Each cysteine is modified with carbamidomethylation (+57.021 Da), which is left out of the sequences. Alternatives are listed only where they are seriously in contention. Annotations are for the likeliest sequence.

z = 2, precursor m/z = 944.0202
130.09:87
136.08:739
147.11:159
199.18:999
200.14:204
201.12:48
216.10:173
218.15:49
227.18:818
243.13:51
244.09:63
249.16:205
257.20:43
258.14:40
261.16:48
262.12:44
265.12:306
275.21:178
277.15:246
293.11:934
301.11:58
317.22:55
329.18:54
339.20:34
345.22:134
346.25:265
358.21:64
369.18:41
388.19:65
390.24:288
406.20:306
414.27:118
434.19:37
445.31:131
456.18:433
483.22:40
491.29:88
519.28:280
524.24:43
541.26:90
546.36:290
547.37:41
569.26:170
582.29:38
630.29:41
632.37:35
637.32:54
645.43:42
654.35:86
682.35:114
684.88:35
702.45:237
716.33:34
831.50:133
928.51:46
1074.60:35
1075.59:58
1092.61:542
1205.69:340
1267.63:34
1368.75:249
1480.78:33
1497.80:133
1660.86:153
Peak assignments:
147.11,y1
275.21,y2
346.25,y3
445.31,y4
546.36,y5
645.43,y6
702.45,y7
831.50,y8
1092.61,y10
1205.69,y11
1368.75,y12
684.88,y12 2+
1497.80,y13
1660.86,y14
227.18,b2
390.24,b3
519.28,b4
682.35,b5
130.09,y1-NH3
257.20,y2-H2O
928.51,y9-NH3
1074.60,y10-H2O
1480.78,y13-NH3
199.18,a2
491.29,a4
654.35,a5
200.14,int. AK
201.12,int. VT
216.10,int. NE-CO
244.09,int. NE
249.16,int. IY-CO
258.14,int. GVT
261.16,int. LF
262.12,int. FN
265.12,int. YE-CO
277.15,int. IY
293.11,int. YE
301.11,int. NEG
388.19,int. IYE-H2O
406.20,int. IYE
456.18,int. YEY
569.26,int. IYEY
136.08,imm Y
Top candidate: LIYEYLFNEGVTVAKK - 99%
Chemical formula: C90H139N19O25 | Calculated mass: 1886.0190 Da | Matched intensity: 90%

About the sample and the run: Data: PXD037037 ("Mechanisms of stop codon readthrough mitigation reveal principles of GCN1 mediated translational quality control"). The study's record names Caenorhabditis elegans and Homo sapiens. Proteins were cut into peptides with trypsin. The fragmentation method was HCD, and the measurements were made on Q Exactive HF.